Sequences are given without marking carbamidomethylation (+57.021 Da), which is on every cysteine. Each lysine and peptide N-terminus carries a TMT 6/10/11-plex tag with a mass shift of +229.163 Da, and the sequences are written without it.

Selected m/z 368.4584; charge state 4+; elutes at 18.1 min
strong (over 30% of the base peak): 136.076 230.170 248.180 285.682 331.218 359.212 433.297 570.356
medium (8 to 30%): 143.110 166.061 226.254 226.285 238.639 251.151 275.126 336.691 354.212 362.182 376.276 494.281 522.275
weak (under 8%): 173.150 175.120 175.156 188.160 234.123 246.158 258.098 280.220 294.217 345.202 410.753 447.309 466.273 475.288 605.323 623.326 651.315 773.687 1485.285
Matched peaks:
376.276: y_1 +K
433.297: y_2 +G
570.356: y_3 +H
285.682: y_3(2+)
354.212: y_4(2+) +H
410.753: y_5(2+) +I
359.212: b_1 +E
522.275: b_2 +Y
651.315: b_3 +E
466.273: y_6-18(2+)
331.218: a_1
494.281: a_2
623.326: a_3
251.151: internal-IH
275.126: internal-HH
136.076: imm(Y)
230.170: cleaved tag
Possible identities:
1) EYEIHHGK (0.99)
Elemental formula: C61[13C]8H105N15[15N]2O18
Monoisotopic mass: 1469.8033 Da
Bond coverage: 7 of 7
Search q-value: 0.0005
Protein: DnaJ homolog subfamily C member 10 (DNAJC10, Q8IXB1)
Taxon: Homo sapiens
Observed mass: 1469.804 Da

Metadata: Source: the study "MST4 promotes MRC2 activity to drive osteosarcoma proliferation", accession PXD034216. Sampled organism(s): Homo sapiens. Recorded for this sample: strain: SaOS-2; material: osteosarcoma cells; tmt mix: MST4 overexpression and empty vector control, three replicates each. The enzyme used for digestion was trypsin. Data were collected with HCD fragmentation on Orbitrap Fusion.